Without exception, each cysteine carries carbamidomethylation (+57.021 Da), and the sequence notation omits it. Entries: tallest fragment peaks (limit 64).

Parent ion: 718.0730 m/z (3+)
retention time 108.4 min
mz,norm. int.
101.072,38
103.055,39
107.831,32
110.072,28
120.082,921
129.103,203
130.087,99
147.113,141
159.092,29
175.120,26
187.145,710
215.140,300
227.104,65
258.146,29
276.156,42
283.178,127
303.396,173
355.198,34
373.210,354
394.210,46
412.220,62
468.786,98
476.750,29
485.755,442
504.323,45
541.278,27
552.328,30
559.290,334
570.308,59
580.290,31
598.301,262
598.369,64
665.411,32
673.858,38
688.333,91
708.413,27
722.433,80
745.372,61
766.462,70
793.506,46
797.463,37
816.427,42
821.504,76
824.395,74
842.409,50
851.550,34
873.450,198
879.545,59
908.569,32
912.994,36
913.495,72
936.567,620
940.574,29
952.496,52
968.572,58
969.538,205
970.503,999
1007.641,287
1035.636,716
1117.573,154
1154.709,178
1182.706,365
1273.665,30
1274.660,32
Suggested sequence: TLINRPALGVFPGKEWPEK
How sure: 99%
Mods: none | Mass error: +6.1 ppm | Intensity explained: 89% | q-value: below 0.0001 | Protein: 4-aminobutyrate--2-oxoglutarate transaminase (CG7433-RB, V5RLG1) | Species: Drosophila melanogaster | Neutral mass: 2151.197 Da
Fragment ions: y1+ at 147.113 | y2+ at 276.156 | y3+ at 373.210 | y4+ at 559.290 | y5+ at 688.333 | y6+ at 816.427 | y7+ at 873.450 | y8+ at 970.503 | y8++ at 485.755 | y9+ at 1117.573 | y11+ at 1273.665 | y16++ at 912.994 | y17++ at 969.538 | b2+ at 215.140 | b5+ at 598.369 | b7+ at 766.462 | b8+ at 879.545 | b9+ at 936.567 | b9++ at 468.786 | b10+ at 1035.636 | b11+ at 1182.706 | b15++ at 797.463 | y1-H2O+ at 129.103 | y1-NH3+ at 130.087 | y2-H2O+ at 258.146 | y3-H2O+ at 355.198 | y4-H2O+ at 541.278 | y8-H2O+ at 952.496 | y8-H2O++ at 476.750 | a2+ at 187.145 | a8+ at 851.550 | a9+ at 908.569 | a10+ at 1007.641 | a11+ at 1154.709 | int PE at 227.104 | int PGK at 283.178 | int PGKE at 412.220 | int PGKEW at 598.301 | Imm-F at 120.082 | Imm-W at 159.092 | y16++ isotope at 913.495 | y11+ isotope at 1274.660

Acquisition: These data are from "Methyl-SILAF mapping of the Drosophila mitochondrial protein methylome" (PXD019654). organism=Drosophila melanogaster. The protein sample was treated with trypsin for digestion. Ions fragmented via HCD.